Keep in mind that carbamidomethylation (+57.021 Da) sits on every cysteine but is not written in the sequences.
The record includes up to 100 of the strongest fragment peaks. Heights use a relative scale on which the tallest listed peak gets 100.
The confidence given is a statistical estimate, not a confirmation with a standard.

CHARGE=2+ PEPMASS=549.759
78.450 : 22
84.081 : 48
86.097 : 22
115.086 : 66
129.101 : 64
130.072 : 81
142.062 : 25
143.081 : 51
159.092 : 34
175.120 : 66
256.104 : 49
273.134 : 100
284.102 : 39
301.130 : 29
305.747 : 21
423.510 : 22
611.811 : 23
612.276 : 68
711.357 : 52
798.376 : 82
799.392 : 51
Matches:
* NWSVNEGHR (99%)
Modifications: none
Molecular formula: C46H67N17O15
Monoisotopic mass: 1097.5003 Da
Explained intensity: 46%
Protein match: Nucleotide-binding protein SPD_1396 (SPD_1396, Q04JI2)
Protein positions: 276-284
Species: Streptococcus pneumoniae
Labelled peaks:
- 159.092: imm W
- 175.120: y1
- 273.134: a2
- 284.102: b2-17
- 301.130: b2
- 612.276: y5
- 711.357: y6
- 798.376: y7

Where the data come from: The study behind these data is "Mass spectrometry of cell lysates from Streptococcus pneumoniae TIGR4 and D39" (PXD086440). The study's record names Streptococcus pneumoniae TIGR4 and Streptococcus pneumoniae D39. The peptides come from proteins digested with trypsin. What were the spectra measured on? Q Exactive HF.